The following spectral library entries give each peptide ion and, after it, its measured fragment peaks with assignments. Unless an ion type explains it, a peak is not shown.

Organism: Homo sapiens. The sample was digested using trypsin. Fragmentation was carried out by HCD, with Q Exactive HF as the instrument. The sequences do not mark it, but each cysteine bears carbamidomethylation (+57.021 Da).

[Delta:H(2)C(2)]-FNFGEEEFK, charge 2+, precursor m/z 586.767
120.080:100 "immonium F";129.102:39 "y1-H2O";130.086:26 "y1-NH3";146.096:84 "a1";147.112:37 "y1"
174.091:6 "b1";187.071:12 "GE internal";205.097:4 "FG internal";241.081:8 "EE-H2O internal";259.092:16 "EE internal"
260.139:51 "a2";276.170:5 "y2-H2O";288.134:40 "b2";294.181:37 "y2";298.103:4 "GEE-H2O internal"
316.113:11 "GEE internal";334.138:7 "FGE internal";370.124:3 "EEE-H2O internal";388.133:5 "EEE internal";405.212:9 "y3-H2O"
418.176:5 "b3-NH3";423.223:15 "y3";435.202:5 "b3";463.181:7 "FGEE internal";475.196:11 "b4-NH3"
492.224:5 "b4";534.254:5 "y4-H2O";552.266:8 "y4";604.237:5 "b5-NH3";738.328:16 "y6"
885.393:11 "y7"
Assignment confidence: 90%